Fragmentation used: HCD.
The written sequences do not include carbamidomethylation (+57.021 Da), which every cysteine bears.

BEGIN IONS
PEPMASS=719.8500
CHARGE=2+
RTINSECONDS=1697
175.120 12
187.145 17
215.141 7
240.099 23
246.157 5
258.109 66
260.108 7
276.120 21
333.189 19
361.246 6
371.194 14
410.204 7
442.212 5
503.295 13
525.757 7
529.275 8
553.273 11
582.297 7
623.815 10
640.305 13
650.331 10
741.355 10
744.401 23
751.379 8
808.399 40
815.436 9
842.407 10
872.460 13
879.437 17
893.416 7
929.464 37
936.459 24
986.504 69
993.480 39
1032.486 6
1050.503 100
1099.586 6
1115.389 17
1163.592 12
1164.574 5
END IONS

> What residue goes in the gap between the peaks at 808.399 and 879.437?
Spacing 71.038 -> alanine (A), residue mass 71.037.

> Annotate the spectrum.
y1 175.12
TL-CO internal 187.15
TL internal 215.14
y2 246.16
b3-H2O 258.11
b3 276.12
y3 333.19
b4-H2O 371.19
y5 503.30
y12 2+ 525.76
y13 2+ 582.30
y14-H2O 2+ 623.82
y6 650.33
y8-CH4SO 744.40
y7 751.38
y8 808.40
y9-CH4SO 815.44
y10-CH4SO 872.46
y9 879.44
y10 936.46
y12-CH4SO 986.50
y11 993.48
y12-H2O 1032.49
y12 1050.50
y13-CH4SO 1099.59
y13 1163.59

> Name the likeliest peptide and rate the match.
SSTLGGGAGTM[Oxidation]GLSAR
How sure: 90%

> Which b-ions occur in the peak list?
b3.

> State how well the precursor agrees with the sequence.
The error is -1.9 ppm, given a calculated m/z of 719.8514.

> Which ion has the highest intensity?
The annotation at m/z 1050.503 is y12, which stands for the last 12 residues (GGGAGTMGLSAR), charge 1+.

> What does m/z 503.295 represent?
m/z 503.295 corresponds to y5, i.e. the last 5 residues (GLSAR), charge 1+.